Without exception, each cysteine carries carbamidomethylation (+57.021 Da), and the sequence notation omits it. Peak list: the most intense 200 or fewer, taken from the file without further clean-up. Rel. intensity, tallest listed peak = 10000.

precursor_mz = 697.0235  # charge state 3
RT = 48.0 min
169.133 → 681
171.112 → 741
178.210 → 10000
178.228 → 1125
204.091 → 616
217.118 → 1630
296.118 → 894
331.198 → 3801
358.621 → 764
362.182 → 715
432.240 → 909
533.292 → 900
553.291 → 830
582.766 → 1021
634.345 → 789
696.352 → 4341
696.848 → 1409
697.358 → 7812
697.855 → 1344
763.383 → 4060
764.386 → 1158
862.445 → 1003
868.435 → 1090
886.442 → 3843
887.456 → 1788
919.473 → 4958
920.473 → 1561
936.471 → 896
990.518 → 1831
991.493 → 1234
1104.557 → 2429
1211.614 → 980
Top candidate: VAWKADGSAVNAGVETTTPSK
Assignment confidence: secure
Calculated mass: 2088.0487 Da
Mass error: -0.0 ppm
Explained intensity: 46%
Backbone bonds with an ion: 11 of 20
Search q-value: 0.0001
Neutral mass: 2088.049 Da
Residues the ladder does not order: V1-A2, W3-A9, P19-K21
Interpreted peaks: 171.112 b2, 217.118 y2-NH3, 331.198 y3, 432.240 y4, 533.292 y5, 634.345 y6, 763.383 y7, 764.386 y7 isotope, 862.445 y8, 868.435 b9-H2O, 886.442 b9, 919.473 y9, 920.473 y9 isotope, 990.518 y10, 1104.557 y11

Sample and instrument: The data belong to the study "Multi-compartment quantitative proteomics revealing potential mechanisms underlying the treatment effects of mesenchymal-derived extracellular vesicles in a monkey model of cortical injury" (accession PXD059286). In terms of species, the sample is from Macaca mulatta. Recorded for this sample: material: depleted plasma; health: cortical injury of primary motor cortex; time: 14 days after injury (before second infusion). enzyme=trypsin. Measured on Orbitrap Fusion Lumos (HCD).